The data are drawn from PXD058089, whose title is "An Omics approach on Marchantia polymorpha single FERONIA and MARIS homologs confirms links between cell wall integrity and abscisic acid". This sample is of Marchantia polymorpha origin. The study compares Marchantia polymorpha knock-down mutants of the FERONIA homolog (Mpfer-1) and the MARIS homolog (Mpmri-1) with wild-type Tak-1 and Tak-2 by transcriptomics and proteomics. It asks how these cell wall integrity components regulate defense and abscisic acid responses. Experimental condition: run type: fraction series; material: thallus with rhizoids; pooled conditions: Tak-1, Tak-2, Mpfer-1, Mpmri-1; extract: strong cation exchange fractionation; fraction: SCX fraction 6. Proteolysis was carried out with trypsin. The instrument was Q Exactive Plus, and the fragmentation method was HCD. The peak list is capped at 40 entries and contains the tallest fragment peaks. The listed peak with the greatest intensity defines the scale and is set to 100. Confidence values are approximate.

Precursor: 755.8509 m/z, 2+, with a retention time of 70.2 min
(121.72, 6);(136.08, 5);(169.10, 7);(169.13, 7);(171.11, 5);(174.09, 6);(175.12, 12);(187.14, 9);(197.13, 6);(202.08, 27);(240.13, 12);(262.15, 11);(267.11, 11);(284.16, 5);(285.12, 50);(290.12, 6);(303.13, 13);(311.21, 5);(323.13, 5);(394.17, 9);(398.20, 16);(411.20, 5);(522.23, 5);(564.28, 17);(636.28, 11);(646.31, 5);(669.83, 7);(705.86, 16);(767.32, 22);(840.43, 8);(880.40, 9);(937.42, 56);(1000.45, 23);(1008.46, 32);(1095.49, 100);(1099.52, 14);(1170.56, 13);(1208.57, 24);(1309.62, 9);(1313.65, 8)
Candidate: NSTISAGLMNMESR (99%)
Modifications: none | Chemical formula: C59H103N19O23S2 | Explained intensity: 67% | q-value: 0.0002 | Protein match: Alpha-MPP (AXG93_2931s1140, A0A176VX73) | Position in protein: 429-442 | Order taken from the database: N1-S2, M11-E12
Ion assignments:
int GL: 171.11
a(2)+: 174.09
y(1)+: 175.12
b(2)+: 202.08
y(2)+: 262.15
b(3)-H2O+: 285.12
b(3)+: 303.13
b(4)-H2O+: 398.20
y(4)+: 522.23
y(5)+: 636.28
y(12)-H2O++: 646.31
y(6)+: 767.32
y(7)+: 880.40
y(8)+: 937.42
y(9)+: 1008.46
y(10)+: 1095.49
y(11)+: 1208.57
y(12)+: 1309.62